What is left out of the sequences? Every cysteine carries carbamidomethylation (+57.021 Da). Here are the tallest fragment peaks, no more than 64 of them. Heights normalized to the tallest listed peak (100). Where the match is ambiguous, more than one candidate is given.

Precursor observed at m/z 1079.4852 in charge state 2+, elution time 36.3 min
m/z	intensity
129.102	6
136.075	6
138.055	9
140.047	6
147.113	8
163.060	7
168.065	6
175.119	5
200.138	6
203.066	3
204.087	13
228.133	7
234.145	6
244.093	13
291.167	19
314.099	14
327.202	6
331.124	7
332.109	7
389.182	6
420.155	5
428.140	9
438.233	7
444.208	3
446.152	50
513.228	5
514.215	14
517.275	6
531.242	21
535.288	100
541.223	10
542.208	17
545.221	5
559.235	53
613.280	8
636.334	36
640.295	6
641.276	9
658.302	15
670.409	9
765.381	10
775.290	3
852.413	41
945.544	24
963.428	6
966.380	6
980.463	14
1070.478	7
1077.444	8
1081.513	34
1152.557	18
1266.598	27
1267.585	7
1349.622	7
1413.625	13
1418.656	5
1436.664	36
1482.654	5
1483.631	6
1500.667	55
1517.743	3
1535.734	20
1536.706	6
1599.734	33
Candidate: DSENIVSM(+15.99)NATQSETPFGSK
Match probability: 99%
Could also be: none
Modified residues: oxidation on M8; Formula: C88H140N24O37S; Calculated mass: 2156.9532 Da; Share of listed intensity explained: 83%; Neutral mass: 2156.956 Da; Order not fixed by the main ion series: D1-S2
Fragment annotation: 147.113 y1+, 234.145 y2+, 291.167 y3+, 438.233 y4+, 535.288 y5+, 636.334 y6+, 765.381 y7+, 852.413 y8+, 980.463 y9+, 1081.513 y10+, 1152.557 y11+, 1266.598 y12+, 1413.625 y13+, 1500.667 y14+, 1599.734 y15+, 203.066 b2+, 332.109 b3+, 446.152 b4+, 559.235 b5+, 658.302 b6+, 1077.444 b10+, 129.102 y1-H2O+, 517.275 y5-H2O+, 1436.664 y14-CH4SO+, 1482.654 y14-H2O+, 1483.631 y14-NH3+, 1535.734 y15-CH4SO+, 314.099 b3-H2O+, 428.140 b4-H2O+, 541.223 b5-H2O+, 542.208 b5-NH3+, 640.295 b6-H2O+, 641.276 b6-NH3+, 531.242 a5+, 1070.478 precursor-H2O++, 200.138 internal NI-CO, 228.133 internal NI, 244.093 internal EN, 327.202 internal NIV, 331.124 internal SEN, 389.182 internal PFGS, 420.155 internal SM(+15.99)NA, 444.208 internal SENI

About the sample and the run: Enzyme: trypsin. The peptide ions were fragmented by HCD.